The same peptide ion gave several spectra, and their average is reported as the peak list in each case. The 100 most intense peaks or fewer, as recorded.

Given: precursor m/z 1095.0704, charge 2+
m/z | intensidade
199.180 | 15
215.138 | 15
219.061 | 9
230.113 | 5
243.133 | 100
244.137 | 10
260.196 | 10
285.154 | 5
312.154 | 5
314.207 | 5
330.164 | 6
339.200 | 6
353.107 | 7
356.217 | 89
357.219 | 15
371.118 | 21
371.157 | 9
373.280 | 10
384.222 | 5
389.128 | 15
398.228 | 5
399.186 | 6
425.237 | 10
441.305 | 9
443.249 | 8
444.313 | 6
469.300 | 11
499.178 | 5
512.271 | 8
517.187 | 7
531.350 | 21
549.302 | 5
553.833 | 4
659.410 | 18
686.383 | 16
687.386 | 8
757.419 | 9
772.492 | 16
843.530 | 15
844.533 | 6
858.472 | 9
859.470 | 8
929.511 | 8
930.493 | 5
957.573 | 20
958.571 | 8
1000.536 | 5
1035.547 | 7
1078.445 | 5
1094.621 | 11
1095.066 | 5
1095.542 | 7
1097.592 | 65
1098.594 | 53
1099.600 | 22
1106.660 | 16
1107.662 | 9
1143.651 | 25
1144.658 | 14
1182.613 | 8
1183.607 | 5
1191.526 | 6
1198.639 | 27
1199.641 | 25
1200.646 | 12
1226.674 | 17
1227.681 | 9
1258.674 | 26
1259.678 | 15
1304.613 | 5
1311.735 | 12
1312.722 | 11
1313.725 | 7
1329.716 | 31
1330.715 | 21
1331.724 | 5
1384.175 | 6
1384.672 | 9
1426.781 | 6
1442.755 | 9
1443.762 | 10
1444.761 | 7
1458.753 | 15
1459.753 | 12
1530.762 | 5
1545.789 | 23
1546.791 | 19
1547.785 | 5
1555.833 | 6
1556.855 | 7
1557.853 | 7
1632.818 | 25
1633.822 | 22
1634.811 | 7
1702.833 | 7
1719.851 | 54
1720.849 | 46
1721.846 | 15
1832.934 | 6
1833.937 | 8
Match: IELISSSEADWN(deam)ALQSALLK
Confidence: 99%
PTMs: deamidation on N12
Monoisotopic mass: 2188.1263 Da
Backbone bonds with an ion: 10 of 19
Taxon: Escherichia coli
Residues whose order the peaks leave open: I1-E2, S5-N12, L19-K20
Marked peaks: 243.133 b2, 356.217 b3, 531.350 y5, 659.410 y6, 772.492 y7, 843.530 y8, 215.138 a2, 357.219 b3 M+1, 469.300 b4, 260.196 y2, 373.280 y3, 244.137 b2 M+1, 441.305 a4, 443.249 int. ELIS, 1833.937 y17, 1702.833 y16-H2O, 844.533 y8 M+1, 444.313 y4, 1095.066 prec++, 314.207 int. LIS

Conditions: The sample was taken from Escherichia coli. Precursor fragmentation: HCD.